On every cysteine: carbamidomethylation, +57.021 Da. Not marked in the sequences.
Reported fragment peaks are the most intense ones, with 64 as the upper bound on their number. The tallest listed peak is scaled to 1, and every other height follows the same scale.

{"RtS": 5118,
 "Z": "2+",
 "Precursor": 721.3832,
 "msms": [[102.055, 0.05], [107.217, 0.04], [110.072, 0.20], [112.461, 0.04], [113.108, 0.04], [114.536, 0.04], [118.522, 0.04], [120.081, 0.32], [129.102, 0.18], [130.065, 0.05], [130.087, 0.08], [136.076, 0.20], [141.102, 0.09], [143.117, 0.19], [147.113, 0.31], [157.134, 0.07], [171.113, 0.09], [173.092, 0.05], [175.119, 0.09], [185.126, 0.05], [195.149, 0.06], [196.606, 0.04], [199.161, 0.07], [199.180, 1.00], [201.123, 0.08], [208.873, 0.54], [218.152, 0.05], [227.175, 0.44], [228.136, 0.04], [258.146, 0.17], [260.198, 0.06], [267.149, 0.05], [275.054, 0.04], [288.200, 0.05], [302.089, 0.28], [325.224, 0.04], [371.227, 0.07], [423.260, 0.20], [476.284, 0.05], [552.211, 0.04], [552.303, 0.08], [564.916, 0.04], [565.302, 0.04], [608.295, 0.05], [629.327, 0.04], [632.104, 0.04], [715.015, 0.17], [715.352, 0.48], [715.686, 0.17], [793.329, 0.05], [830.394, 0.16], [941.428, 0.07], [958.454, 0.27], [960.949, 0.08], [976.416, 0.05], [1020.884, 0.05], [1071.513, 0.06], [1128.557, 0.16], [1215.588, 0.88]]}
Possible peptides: {"LLSGLQDYEYLK": 0.99}
Modified residues: none; Formula: C67H104N14O21; Theoretical neutral mass: 1440.7500 Da; Error: +1.2 ppm; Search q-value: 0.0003; Precursor neutral mass: 1440.752 Da
Peak identities:
Imm-E 102.06
y1-H2O 129.10
y1-NH3 130.09
Imm-Y 136.08
int. GL-CO 143.12
y1 147.11
int. GL 171.11
a2 199.18
int. LS 201.12
b2 227.18
int. LSG 258.15
y2 260.20
b4 371.23
y3 423.26
y4 552.30
y10 2+ 608.30
y6 830.39
y7-NH3 941.43
y7 958.45
y9 1128.56
y10 1215.59

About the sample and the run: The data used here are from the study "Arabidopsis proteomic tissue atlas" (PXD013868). Taxonomy: Arabidopsis thaliana. Recorded for this sample: strain: Columbia-0; genotype: wild type. Protein digestion was performed with trypsin. Spectra were acquired by HCD fragmentation; the instrument was Q Exactive HF.